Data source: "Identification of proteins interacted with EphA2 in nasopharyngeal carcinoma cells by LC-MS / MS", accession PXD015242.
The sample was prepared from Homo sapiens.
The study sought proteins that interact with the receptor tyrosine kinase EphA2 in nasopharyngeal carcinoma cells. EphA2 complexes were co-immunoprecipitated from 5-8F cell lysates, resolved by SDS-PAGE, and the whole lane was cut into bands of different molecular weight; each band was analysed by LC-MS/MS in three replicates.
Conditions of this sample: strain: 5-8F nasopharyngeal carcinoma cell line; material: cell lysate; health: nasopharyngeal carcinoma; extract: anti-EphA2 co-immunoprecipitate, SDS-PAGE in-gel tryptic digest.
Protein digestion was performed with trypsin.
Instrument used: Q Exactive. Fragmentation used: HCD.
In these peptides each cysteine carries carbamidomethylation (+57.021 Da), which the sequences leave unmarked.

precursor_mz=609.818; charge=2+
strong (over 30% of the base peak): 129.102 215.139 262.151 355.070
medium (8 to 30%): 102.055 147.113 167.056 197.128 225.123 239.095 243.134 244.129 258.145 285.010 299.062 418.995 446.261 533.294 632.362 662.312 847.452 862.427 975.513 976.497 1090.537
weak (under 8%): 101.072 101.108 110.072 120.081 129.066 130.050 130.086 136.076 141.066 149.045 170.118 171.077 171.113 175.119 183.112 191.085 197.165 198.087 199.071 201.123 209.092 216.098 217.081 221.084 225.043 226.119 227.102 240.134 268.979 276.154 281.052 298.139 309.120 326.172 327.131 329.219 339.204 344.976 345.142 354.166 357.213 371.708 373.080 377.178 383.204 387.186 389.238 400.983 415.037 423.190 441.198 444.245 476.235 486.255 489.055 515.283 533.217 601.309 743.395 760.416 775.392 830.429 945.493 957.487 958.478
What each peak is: 175.119 -> y1+ +R | 262.151 -> y2+ +S | 377.178 -> y3+ +D | 662.312 -> y6+ +GLD | 775.392 -> y7+ +L | 862.427 -> y8+ +S | 975.513 -> y9+ +L | 1090.537 -> y10+ +D | 244.129 -> b2+ +KD | 357.213 -> b3+ +L | 444.245 -> b4+ +S | 957.487 -> b9+ | 958.478 -> y9-NH3+ | 226.119 -> b2-H2O+ | 227.102 -> b2-NH3+ | 339.204 -> b3-H2O+ | 101.108 -> a1+ | 329.219 -> a3+ | 601.309 -> precursor-NH3++
Best match: KDLSLGLDDSR
Match confidence: 0.90
PTMs: none | Calculated mass: 1217.6252 Da | Cleavages seen: 8 of 10 | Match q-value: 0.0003 | Protein: Cyclin-dependent kinase 13 (CDK13, Q14004) | Stretches of unproven order: G6-D8
Probable second peptide in the scan: ELESQVSGLEK (2+, m/z 609.81): 147.113 -> y1+ | 243.134 -> b2+ | 276.154 -> y2+ | 389.238 -> y3+ | 446.261 -> y4+ | 533.294 -> y5+ | 632.362 -> y6+ | 760.416 -> y7+ | 847.452 -> y8+ | 976.497 -> y9+